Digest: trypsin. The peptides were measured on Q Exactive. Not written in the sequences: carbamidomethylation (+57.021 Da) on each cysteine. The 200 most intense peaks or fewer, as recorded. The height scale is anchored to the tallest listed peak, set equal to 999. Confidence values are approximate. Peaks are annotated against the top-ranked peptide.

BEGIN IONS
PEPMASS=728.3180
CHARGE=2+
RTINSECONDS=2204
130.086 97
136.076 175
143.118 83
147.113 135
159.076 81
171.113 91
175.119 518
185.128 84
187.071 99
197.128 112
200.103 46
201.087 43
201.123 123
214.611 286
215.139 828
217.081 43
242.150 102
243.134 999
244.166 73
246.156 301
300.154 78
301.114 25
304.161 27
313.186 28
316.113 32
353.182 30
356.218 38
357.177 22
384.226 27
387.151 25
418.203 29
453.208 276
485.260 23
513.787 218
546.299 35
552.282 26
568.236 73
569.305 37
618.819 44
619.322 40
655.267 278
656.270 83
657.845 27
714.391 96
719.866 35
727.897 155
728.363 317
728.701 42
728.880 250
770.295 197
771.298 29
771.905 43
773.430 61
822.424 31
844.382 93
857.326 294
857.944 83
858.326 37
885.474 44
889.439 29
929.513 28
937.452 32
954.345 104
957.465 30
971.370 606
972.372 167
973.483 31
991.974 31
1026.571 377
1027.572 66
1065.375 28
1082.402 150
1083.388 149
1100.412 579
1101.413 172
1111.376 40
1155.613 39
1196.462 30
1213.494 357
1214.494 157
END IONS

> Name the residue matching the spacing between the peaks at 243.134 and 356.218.
The distance between the peaks is 113.084, which fits the residue mass of leucine or isoleucine (L/I), 113.084.

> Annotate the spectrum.
175.12 y(1) +R; 453.21 y(3) +YD; 568.24 y(4) +D; 655.27 y(5) +S; 770.30 y(6) +D; 857.33 y(7) +S; 971.37 y(8) +N; 1100.41 y(9) +E; 1213.49 y(10) +I; 243.13 b(2) +LE; 356.22 b(3) +I; 485.26 b(4) +E; 954.35 y(8)-NH3; 1082.40 y(9)-H2O; 1083.39 y(9)-NH3; 1196.46 y(10)-NH3; 215.14 a(2); 357.18 int. IEN; 136.08 Y immonium; 656.27 y(5) isotope; 771.30 y(6) isotope; 858.33 y(7) isotope; 972.37 y(8) isotope; 1101.41 y(9) isotope; 1214.49 y(10) isotope

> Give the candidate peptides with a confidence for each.
LEIENSDSDYDR [almost certain]